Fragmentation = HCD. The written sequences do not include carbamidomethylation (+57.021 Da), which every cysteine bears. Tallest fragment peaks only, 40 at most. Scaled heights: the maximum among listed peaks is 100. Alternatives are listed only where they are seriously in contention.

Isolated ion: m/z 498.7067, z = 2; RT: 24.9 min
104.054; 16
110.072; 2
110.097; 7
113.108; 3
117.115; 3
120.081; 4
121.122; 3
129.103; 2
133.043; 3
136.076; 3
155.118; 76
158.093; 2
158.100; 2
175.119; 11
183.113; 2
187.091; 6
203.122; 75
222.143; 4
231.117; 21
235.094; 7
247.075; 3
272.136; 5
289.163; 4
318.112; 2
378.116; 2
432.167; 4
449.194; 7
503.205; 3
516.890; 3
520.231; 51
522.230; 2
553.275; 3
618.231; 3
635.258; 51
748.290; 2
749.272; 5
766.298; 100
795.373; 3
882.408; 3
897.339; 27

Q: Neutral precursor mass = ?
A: 995.399 Da, from (m/z − 1.00728) × 2.

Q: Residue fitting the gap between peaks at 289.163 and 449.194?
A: The peaks are 160.031 apart, matching cysteine (C) with carbamidomethylation with residue mass 160.031.

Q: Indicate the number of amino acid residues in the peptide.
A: The peptide is 8 residues long.

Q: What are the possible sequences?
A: VMMDACNR
Chance of being right: 99%

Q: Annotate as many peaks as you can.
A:
766.298: y6
203.122: a2
520.231: y4
635.258: y5
897.339: y7
231.117: b2
104.054: imm M
175.119: y1
449.194: y3
272.136: y2-NH3
749.272: y6-NH3
432.167: y3-NH3
289.163: y2
503.205: y4-NH3
618.231: y5-NH3
247.075: internal MD
133.043: imm C(cam)
318.112: internal MDA
378.116: internal MMD
158.093: y1-NH3
748.290: y6-H2O

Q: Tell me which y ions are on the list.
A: y1, y2, y3, y4, y5, y6 and y7.

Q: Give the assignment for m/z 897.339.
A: The identity of the m/z 897.339 peak is y7: the last 7 residues (MMDACNR), charge 1+.

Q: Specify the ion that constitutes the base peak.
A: m/z 766.298 is y6: the last 6 residues (MDACNR), charge 1+.

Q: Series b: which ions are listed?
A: b2.